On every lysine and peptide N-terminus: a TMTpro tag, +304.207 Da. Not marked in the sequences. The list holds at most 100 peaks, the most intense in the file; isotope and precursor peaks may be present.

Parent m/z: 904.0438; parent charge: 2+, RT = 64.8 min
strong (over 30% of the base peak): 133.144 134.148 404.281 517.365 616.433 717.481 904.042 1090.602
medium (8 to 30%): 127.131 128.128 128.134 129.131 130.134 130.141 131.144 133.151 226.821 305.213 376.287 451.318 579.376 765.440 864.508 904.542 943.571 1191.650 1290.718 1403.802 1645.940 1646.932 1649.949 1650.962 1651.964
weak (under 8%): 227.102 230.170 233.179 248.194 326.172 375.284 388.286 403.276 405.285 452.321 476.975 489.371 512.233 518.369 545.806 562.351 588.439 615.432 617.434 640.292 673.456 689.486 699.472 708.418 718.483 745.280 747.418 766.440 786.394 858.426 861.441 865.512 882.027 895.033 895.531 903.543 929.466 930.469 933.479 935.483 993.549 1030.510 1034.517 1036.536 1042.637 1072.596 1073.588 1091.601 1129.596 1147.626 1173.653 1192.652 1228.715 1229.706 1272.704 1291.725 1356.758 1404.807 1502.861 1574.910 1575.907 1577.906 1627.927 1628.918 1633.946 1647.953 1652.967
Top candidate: VIVTPEVGEQK
Estimated confidence: confident
Mods: only the fixed ones
Chemical formula: C69[13C]14H141N15[15N]4O24
Calculated mass: 1806.0748 Da
Precursor error: -1.0 ppm
Share of listed intensity explained: 82%
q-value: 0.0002
Taxon: Bdellovibrio bacteriovorus
Precursor neutral mass: 1806.073 Da
Interpreted peaks:
- y1, 451.318
- y2, 579.376
- y3, 708.418
- y4, 765.440
- y5, 864.508
- y6, 993.549
- y7, 1090.602
- y7++, 545.806
- y8, 1191.650
- y9, 1290.718
- y10, 1403.802
- b1, 404.281
- b2, 517.365
- b3, 616.433
- b4, 717.481
- b6, 943.571
- b7, 1042.637
- b9, 1228.715
- b10, 1356.758
- y2-NH3, 562.351
- y7-H2O, 1072.596
- y9-H2O, 1272.704
- b4-H2O, 699.472
- a1, 376.287
- a2, 489.371
- a3, 588.439
- a4, 689.486
- prec-H2O++, 895.033
- prec++, 904.042
- int PE, 227.102
- int PEV, 326.172
- int PEVGE, 512.233
- int PEVGEQ, 640.292
- cleaved tag, 305.213
- tag reporter, 127.131
- tag reporter, 128.128
- tag reporter, 128.134
- tag reporter, 129.131
- tag reporter, 130.134
- tag reporter, 130.141
- tag reporter, 131.144
- tag reporter, 133.144
- tag reporter, 133.151
- tag reporter, 134.148
- b1 13C, 405.285
- y1 13C, 452.321
- b2 13C, 518.369
- b3 13C, 617.434
- b4 13C, 718.483
- y4 13C, 766.440
- y5 13C, 865.512
- prec-H2O++ 13C, 895.531
- prec++ 13C, 904.542
- y7 13C, 1091.601
- y8 13C, 1192.652
- y9 13C, 1291.725
- y10 13C, 1404.807

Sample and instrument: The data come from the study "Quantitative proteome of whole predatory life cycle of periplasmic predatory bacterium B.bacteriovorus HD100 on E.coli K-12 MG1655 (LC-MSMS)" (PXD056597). The sample derives from Bdellovibrio bacteriovorus HD100. The sample: strain: HD100 and K-12 MG1655; material: cell pellet; genotype: wild type; medium: Ca/HEPES buffer. Protein cleavage by trypsin. Recorded on Orbitrap Fusion Lumos.